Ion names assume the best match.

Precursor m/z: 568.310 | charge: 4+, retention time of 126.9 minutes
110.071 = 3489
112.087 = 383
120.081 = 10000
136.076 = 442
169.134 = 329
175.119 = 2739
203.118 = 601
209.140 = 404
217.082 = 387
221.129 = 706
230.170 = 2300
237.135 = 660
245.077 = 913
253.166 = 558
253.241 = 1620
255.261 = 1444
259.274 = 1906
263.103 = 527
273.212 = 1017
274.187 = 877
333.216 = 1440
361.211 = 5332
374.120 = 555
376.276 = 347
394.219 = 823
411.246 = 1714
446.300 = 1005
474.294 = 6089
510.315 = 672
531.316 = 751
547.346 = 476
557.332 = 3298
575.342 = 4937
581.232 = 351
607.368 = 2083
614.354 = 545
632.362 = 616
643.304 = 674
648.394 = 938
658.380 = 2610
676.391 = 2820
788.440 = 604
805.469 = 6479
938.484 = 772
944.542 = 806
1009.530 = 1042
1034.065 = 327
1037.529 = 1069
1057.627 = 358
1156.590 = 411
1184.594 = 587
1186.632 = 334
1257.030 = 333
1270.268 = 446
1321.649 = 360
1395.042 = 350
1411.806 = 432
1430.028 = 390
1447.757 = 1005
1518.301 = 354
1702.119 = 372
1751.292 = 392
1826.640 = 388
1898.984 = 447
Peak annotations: 175.119 y1+ +R | 274.187 y2+ +V | 411.246 y3+ +H | 510.315 y4+ +V | 607.368 y5+ +P | 805.469 y7+ +PT | 1447.757 y12+ | 361.211 b1+ +[+229.1629]-M | 474.294 b2+ +L | 575.342 b3+ +T | 676.391 b4+ +T | 938.484 b6+ +FD | 394.219 y3-NH3+ | 788.440 y7-NH3+ | 944.542 y8-NH3+ | 1057.627 y9-NH3+ | 557.332 b3-H2O+ | 658.380 b4-H2O+ | 333.216 a1+ | 446.300 a2+ | 547.346 a3+ | 648.394 a4+ | 209.140 int. VH-CO | 217.082 int. DE-CO | 237.135 int. VH | 245.077 int. DE | 263.103 int. FD | 374.120 int. DEE | 110.071 imm(H) | 112.087 imm(R-NH3) | 120.081 imm(F) | 230.170 intact tag
Interpretation: [+229.1629]-MLTTFDEELRPTPVHVR
Probability: 99%
Alternatives: n/a
PTMs: a TMT 6/10/11-plex tag on the N-terminus
Bond coverage: 12 of 16
From protein: 26S proteasome non-ATPase regulatory subunit 2 (MGAL_10B074769, A0A8B6HPY9)
Location: 822-838
Precursor neutral mass: 2269.211 Da
Order not shown by the fragments: E7-R10, P11-T12

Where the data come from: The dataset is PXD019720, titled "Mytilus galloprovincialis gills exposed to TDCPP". organism=Mytilus galloprovincialis. Enzyme used for proteolysis: trypsin. Measurements were performed with LTQ Orbitrap Elite as the instrument.